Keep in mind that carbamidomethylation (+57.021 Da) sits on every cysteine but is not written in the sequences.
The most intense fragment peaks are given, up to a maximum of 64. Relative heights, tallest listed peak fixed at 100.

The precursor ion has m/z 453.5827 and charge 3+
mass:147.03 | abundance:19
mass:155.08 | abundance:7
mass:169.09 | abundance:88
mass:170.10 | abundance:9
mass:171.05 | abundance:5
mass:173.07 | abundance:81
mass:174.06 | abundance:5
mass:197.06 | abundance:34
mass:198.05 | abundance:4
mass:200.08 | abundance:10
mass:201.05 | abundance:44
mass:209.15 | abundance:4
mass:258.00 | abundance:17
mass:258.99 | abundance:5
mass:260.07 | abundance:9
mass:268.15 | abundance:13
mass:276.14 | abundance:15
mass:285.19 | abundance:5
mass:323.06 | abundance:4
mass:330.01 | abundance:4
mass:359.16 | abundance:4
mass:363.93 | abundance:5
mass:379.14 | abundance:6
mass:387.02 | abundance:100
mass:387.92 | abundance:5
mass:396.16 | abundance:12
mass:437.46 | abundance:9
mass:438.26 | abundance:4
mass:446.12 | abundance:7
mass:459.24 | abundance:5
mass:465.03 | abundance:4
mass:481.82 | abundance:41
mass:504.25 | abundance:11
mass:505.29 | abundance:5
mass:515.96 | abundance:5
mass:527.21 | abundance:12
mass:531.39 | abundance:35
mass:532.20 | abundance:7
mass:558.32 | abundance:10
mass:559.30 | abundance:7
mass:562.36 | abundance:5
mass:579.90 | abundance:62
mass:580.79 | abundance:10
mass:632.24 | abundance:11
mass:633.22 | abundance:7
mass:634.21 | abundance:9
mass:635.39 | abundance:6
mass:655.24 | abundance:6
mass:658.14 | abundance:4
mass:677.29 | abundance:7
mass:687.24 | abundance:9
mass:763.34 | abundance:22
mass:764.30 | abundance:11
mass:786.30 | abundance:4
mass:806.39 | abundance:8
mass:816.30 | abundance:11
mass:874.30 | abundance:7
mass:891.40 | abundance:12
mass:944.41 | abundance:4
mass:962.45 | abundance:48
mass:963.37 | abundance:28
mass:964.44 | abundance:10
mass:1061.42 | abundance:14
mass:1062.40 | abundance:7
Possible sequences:
#1 VTPVAQMKVEEK (confidence 99%)
Elemental formula: C59H103N15O19S
Monoisotopic mass: 1357.7275 Da
Precursor mass error: -0.9 ppm
Share of listed intensity explained: 60%
Protein: Copper amine oxidase domain protein (HMPREF0389_01225, D6GSY8)
Location: 414-425
Protein's organism: Filifactor alocis
Neutral mass: 1357.726 Da
Marked peaks: 147.03 y1, 276.14 y2, 504.25 y4, 632.24 y5, 763.34 y6, 891.40 y7, 446.12 y7++, 962.45 y8, 481.82 y8++, 1061.42 y9, 531.39 y9++, 579.90 y10++, 387.02 y10+++, 201.05 b2, 258.00 y2-H2O, 944.41 y8-H2O, 379.14 b4-H2O, 173.07 a2, 505.29 y4 isotope, 764.30 y6 isotope, 963.37 y8 isotope, 1062.40 y9 isotope

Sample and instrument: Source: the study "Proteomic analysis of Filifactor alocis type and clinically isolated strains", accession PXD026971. The sample was prepared from Filifactor alocis. Experimental condition: material: cells; medium: fastidious anaerobe agar; time: 3 days; extract: tryptic digest (PreOmics iST). Digested with trypsin. The measurements used Orbitrap Fusion as the mass spectrometer and HCD for fragmentation. Fragment masses are of low resolution, good to about 0.5 m/z.